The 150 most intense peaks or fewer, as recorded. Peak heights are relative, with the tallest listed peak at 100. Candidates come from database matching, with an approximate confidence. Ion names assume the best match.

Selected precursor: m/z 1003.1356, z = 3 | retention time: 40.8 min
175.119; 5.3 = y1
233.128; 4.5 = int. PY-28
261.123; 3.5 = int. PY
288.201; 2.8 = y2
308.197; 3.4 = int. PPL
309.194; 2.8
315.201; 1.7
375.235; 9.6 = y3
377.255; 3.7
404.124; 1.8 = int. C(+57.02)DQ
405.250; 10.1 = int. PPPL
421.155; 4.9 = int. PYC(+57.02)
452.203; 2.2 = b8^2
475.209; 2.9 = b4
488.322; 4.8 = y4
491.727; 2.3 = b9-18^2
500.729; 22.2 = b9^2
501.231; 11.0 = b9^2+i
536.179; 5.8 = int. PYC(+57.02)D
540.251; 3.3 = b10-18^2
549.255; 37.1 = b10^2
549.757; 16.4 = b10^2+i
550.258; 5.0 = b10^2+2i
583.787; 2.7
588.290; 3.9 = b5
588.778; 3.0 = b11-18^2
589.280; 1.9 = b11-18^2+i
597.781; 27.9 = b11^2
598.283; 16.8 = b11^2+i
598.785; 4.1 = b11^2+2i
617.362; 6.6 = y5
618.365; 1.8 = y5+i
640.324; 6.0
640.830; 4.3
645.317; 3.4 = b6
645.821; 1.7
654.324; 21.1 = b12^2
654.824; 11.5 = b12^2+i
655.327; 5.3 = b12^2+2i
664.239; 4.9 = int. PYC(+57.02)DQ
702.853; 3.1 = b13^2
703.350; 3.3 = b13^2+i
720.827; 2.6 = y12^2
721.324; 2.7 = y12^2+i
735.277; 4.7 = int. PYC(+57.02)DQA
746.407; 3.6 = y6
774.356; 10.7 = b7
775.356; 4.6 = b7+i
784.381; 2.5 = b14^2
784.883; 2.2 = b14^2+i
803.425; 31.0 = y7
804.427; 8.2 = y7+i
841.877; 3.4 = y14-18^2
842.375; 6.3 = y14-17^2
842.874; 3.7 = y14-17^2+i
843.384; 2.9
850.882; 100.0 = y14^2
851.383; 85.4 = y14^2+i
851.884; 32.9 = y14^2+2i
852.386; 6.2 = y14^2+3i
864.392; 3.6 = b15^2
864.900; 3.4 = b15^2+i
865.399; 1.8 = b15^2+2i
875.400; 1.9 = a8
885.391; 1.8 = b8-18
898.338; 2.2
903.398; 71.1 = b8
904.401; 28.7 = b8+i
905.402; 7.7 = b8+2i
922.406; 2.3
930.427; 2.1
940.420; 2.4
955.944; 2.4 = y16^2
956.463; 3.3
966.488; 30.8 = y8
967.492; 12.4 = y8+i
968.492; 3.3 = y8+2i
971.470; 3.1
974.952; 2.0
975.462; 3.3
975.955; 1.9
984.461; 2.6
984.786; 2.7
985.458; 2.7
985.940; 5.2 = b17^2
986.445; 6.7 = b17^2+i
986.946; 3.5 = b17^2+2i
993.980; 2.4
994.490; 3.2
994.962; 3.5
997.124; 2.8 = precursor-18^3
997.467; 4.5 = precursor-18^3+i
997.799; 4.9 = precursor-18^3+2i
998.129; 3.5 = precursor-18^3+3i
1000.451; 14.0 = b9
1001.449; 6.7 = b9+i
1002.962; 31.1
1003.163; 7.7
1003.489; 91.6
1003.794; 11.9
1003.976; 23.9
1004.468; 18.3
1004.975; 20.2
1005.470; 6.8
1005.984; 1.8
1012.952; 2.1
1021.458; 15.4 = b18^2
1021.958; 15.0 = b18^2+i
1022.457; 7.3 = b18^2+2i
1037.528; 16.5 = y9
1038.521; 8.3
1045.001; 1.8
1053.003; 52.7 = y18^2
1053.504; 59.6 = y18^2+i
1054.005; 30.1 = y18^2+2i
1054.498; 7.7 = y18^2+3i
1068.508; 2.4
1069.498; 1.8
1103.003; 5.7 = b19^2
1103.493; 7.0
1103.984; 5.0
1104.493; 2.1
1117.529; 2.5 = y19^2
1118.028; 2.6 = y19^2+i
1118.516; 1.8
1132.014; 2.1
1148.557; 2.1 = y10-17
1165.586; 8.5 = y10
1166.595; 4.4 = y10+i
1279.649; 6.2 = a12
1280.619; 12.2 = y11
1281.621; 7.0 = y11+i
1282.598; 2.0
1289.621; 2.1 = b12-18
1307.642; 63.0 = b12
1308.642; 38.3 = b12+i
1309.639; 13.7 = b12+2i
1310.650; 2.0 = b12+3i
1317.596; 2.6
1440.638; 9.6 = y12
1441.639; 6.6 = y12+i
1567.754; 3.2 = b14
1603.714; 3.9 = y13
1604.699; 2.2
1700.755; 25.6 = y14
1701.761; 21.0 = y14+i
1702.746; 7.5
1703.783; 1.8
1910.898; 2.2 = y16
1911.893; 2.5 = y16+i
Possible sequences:
1) ASC(+57.02)RLGEEPPPLPYC(+57.02)DQAYGEELSIR	almost certain, 99%
Modifications: carbamidomethylation on C3 and carbamidomethylation on C15 | Chemical formula: C129H199N35O44S2 | Monoisotopic mass: 3006.3852 Da | Mass error: -0.1 ppm | Explained intensity: 79% | Precursor neutral mass: 3006.385 Da

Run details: Method used for fragmentation: HCD. These are synthetic peptides, not a digest.